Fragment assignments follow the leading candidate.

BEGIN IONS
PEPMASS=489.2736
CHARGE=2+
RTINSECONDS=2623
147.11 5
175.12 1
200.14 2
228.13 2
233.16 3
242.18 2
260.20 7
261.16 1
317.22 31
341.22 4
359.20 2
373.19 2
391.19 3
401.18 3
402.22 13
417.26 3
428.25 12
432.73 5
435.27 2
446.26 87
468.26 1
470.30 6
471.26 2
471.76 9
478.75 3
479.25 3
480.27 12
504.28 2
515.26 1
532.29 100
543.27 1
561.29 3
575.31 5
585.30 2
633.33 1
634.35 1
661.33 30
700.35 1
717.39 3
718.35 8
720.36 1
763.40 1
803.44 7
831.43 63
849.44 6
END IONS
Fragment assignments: {"147.11": "y1", "260.20": "y2", "317.22": "y3", "446.26": "y4", "561.29": "y5", "717.39": "y6", "359.20": "y6^2", "432.73": "y7^2", "261.16": "b2", "417.26": "b3", "532.29": "b4", "661.33": "b5", "718.35": "b6", "831.43": "b7", "242.18": "y2-H2O", "428.25": "y4-H2O", "543.27": "y5-H2O", "515.26": "b4-NH3", "233.16": "a2", "633.33": "a5", "803.44": "a7", "480.27": "precursor-H2O^2"}
ID: LFRDQ(deam)GIK 99%
Elemental formula: C44H72N12O13
Monoisotopic mass: 976.5342 Da
Neutral mass: 976.533 Da
Stretches of unproven order: none

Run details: Peptides were generated by digestion with trypsin. Tandem mass spectra were obtained on LTQ Orbitrap Velos by means of CID fragmentation.